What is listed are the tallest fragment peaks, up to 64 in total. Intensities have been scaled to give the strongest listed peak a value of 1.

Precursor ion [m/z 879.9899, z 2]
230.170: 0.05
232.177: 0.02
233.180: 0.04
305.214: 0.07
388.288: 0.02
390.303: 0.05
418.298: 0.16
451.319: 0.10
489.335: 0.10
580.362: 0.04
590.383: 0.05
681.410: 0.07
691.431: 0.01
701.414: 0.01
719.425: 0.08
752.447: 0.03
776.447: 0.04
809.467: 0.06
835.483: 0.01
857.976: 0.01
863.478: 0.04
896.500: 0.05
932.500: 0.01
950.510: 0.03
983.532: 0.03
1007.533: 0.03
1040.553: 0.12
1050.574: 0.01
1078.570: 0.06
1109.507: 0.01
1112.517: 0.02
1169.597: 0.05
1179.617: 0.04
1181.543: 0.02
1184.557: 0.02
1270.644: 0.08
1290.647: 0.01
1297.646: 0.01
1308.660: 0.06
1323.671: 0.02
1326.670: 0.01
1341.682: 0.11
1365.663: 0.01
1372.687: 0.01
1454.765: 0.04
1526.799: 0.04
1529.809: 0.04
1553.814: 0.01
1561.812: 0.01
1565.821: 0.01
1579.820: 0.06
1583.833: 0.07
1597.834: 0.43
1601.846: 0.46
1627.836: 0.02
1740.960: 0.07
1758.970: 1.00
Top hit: (+304.21)-LATEGSSGATEK(+304.21)
Posterior probability: 0.99
Modifications: a TMTpro tag on the N-terminus and a TMTpro tag on K12
Precursor error: -0.2 ppm
Backbone bonds with an ion: 11 of 11
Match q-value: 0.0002
From protein: BSD domain containing 1 (Bsdc1, A0A8I6AS17)
Location: 69-80
Taxon: Rattus norvegicus
Measured neutral mass: 1757.965 Da
Identified fragments:
- y1, 451.319
- y2, 580.362
- y3, 681.410
- y4, 752.447
- y5, 809.467
- y6, 896.500
- y7, 983.532
- y8, 1040.553
- y9, 1169.597
- y10, 1270.644
- y11, 1341.682
- b1, 418.298
- b2, 489.335
- b3, 590.383
- b4, 719.425
- b5, 776.447
- b6, 863.478
- b7, 950.510
- b8, 1007.533
- b9, 1078.570
- b10, 1179.617
- b11, 1308.660
- y11-H2O, 1323.671
- b4-H2O, 701.414
- b7-H2O, 932.500
- b11-H2O, 1290.647
- a1, 390.303
- a4, 691.431
- a6, 835.483
- a9, 1050.574
- parent, 1758.970
- whole tag, 305.214

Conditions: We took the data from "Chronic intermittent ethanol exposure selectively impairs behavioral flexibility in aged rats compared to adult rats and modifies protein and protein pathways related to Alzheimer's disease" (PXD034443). Sample origin: Rattus norvegicus. Sample conditions: material: hippocampus; time: aged (70 weeks old at start); tmt mix: ethanol gavage and water gavage rats; fraction: 23. Proteolysis: trypsin. Mass spectrometer used: Q Exactive HF.